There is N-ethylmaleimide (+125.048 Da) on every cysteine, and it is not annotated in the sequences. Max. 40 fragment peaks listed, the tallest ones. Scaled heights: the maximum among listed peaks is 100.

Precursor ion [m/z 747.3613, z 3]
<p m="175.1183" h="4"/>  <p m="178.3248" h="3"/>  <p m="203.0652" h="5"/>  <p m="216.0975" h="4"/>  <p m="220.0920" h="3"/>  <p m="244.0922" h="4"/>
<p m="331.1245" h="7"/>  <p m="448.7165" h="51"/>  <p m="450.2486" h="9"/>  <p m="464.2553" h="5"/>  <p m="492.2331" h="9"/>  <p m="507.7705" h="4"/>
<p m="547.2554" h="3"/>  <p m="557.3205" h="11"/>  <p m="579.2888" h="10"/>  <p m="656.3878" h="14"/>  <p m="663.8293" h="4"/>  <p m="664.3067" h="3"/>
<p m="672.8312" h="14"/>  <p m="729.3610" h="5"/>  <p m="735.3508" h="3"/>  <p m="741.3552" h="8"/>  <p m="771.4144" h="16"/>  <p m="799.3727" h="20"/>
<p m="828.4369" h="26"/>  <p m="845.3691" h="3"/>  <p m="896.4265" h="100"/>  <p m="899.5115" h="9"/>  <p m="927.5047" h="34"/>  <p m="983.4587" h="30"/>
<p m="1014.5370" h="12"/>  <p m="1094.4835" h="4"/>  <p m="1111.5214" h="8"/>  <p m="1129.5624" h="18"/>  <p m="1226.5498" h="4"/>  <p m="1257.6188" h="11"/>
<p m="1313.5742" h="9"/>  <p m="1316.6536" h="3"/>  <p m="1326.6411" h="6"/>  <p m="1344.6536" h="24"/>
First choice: RTWIVDGVSDQSPGYEFQR, probability 0.99
Molecular formula: C99H146N28O32 | Explained intensity: 96% | Cleavages seen: 13 of 18 | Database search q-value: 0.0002 | Precursor neutral mass: 2239.062 Da | Order not fixed by the main ion series: R1-I4, G14-Y15, F17-Q18
Fragment ions:
y7: 896.4265
y7^2: 448.7165
b8: 927.5047
y8: 983.4587
b7: 828.4369
b12: 1344.6536
y6: 799.3727
b10: 1129.5624
b6: 771.4144
b5: 656.3878
b12^2: 672.8312
b9: 1014.5370
b11: 1257.6188
b4: 557.3205
y4: 579.2888
y8^2: 492.2331
y11: 1313.5742
a8: 899.5115
y3: 450.2486
parent-H2O^3: 741.3552
y9: 1111.5214
int SDQ: 331.1245
b12-H2O: 1326.6411
b8^2: 464.2553
int SD: 203.0652
b12-H2O^2: 663.8293
y10: 1226.5498
y9-NH3: 1094.4835
y1: 175.1183
b9^2: 507.7705
int DQ: 244.0922
int QS: 216.0975
y9-H2O^2: 547.2554
a12: 1316.6536

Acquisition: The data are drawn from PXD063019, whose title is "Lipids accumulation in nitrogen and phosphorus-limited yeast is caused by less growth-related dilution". Species listed for the study: Yarrowia lipolytica and Rhodotorula toruloides. Peptides were produced with trypsin as the protease. How were the ions fragmented? By HCD.